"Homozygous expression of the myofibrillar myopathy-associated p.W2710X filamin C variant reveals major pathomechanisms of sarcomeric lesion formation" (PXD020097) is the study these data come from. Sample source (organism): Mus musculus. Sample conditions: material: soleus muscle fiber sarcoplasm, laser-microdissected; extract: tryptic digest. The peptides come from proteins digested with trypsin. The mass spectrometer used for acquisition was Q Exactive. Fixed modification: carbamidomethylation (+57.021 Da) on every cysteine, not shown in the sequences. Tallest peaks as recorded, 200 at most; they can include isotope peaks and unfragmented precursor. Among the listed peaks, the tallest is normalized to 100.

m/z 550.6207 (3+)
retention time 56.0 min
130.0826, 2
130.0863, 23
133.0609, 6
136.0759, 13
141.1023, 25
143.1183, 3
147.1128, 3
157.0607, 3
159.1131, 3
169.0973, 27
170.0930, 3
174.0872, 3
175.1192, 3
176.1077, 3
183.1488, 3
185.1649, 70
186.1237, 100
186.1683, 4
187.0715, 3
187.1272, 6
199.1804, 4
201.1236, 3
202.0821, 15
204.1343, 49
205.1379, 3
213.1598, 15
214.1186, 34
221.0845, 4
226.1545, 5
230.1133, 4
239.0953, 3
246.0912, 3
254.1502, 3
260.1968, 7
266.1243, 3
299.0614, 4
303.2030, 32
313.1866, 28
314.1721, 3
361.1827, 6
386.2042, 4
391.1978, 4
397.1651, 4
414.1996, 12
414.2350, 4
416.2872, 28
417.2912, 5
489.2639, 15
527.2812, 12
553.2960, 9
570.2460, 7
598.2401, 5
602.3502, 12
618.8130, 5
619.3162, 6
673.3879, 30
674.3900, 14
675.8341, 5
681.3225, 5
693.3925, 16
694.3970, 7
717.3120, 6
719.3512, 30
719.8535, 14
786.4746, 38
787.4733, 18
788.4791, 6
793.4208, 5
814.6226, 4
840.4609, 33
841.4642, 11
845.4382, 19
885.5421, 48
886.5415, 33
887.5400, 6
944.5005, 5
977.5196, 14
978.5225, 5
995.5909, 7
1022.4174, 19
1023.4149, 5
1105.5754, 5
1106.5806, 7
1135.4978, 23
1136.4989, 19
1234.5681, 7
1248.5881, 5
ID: no reliable match
Observed mass: 1648.840 Da